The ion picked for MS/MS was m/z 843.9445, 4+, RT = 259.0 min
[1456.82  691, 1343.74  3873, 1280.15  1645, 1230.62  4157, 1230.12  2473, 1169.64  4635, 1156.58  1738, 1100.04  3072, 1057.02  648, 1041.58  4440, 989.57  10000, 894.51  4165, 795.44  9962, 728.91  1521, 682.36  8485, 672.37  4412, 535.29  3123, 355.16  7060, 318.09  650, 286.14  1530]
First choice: LATISGHPLVPAADLIEATSDMGAFVLFSGMLK [0.90]
Monoisotopic mass: 3371.7509 Da | Precursor error: -0.6 ppm | Order not shown by the fragments: L1-V10, P11-D14, I16-M22, G23-A24, S29-K33
Peak annotations:
[1456.82  691 [b15], 1343.74  3873 [b14], 1280.15  1645 [unassigned], 1230.62  4157 [unassigned], 1230.12  2473 [unassigned], 1169.64  4635 [y11], 1156.58  1738 [unassigned], 1100.04  3072 [y21-NH3 2+], 1057.02  648 [unassigned], 1041.58  4440 [y9], 989.57  10000 [b10], 894.51  4165 [y8], 795.44  9962 [y7], 728.91  1521 [b15 2+], 682.36  8485 [y6], 672.37  4412 [b14 2+], 535.29  3123 [y5], 355.16  7060 [int PAAD], 318.09  650 [unassigned], 286.14  1530 [unassigned]]

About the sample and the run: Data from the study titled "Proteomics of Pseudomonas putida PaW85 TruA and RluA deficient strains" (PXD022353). This one is from Pseudomonas putida KT2440. Experimental condition: strain: PaW85 (KT2440 isogenic); material: whole cells; genotype: truA deletion; medium: M9 glucose + casamino acids; time: mid-log phase. Cleaved with trypsin. Spectrometer: LTQ Orbitrap XL.